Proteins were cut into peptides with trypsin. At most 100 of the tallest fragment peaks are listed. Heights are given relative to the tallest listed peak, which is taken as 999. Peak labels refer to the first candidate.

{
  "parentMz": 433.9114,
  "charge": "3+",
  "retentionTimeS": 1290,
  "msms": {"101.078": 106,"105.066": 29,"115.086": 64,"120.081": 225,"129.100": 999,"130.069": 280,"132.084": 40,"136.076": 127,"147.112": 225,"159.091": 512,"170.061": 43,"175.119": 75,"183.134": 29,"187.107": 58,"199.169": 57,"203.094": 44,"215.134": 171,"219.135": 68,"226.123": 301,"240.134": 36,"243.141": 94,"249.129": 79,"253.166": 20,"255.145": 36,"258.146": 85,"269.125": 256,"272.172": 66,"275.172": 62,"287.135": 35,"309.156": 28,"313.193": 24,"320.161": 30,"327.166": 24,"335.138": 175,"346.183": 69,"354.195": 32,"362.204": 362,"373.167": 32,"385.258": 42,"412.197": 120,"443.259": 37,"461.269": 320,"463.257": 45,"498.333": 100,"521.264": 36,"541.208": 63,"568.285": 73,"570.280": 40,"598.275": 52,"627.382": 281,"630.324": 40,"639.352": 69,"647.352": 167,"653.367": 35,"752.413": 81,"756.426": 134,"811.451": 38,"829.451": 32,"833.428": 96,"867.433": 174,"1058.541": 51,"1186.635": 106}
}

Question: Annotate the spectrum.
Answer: y1 +K = 147.11, y2 +Q = 275.17, y3 +S = 362.20, y4 +V = 461.27, y5 +W = 647.35, y6 +W = 833.43, y8 +PQ = 1058.54, y9 +K = 1186.64, b5 = 653.37, y1-H2O = 129.10, y2-NH3 = 258.15, y4-H2O = 443.26, y5-NH3 = 630.32, y8-NH3++ = 521.26, internal PQW = 412.20, internal PQWW = 598.28, immonium W = 159.09

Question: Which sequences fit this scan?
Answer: LKPQWWVSQK, 99%